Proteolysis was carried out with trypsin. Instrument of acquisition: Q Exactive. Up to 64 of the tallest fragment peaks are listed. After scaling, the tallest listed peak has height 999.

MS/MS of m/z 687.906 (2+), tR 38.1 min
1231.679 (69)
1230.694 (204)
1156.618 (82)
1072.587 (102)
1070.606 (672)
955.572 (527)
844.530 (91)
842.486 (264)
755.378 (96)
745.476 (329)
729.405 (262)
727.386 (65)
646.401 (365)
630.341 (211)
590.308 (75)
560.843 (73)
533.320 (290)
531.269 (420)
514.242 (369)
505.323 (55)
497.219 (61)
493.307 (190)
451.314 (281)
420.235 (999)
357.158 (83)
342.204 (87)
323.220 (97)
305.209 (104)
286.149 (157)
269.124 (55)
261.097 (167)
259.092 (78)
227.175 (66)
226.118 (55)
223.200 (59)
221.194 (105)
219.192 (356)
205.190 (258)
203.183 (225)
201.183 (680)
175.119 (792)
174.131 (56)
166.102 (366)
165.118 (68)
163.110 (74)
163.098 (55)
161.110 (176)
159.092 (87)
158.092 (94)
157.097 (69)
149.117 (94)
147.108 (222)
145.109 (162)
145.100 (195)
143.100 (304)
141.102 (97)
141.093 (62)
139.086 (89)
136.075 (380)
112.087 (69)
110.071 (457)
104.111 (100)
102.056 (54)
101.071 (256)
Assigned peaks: 175.119 y1 +R | 531.269 y4 +PMQ | 630.341 y5 +V | 729.405 y6 +V | 842.486 y7 +L | 955.572 y8 +L | 420.235 b1 +[+304.2054]-D | 533.320 b2 +L | 646.401 b3 +L | 745.476 b4 +V | 844.530 b5 +V | 158.092 y1-NH3 | 286.149 y2-NH3 | 514.242 y4-NH3 | 505.323 a2 | 357.158 PMQ internal | 101.071 immonium Q | 112.087 immonium R-NH3 | 305.209 intact tag
Leading candidate: [+304.2054]-DLLVVPMQR
ID confidence: 99%
Formula: C54[13C]7H107N16[15N]O16S
Theoretical neutral mass: 1373.8008 Da
Intensity explained: 44%
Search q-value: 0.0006
Residues whose order the peaks leave open: P6-Q8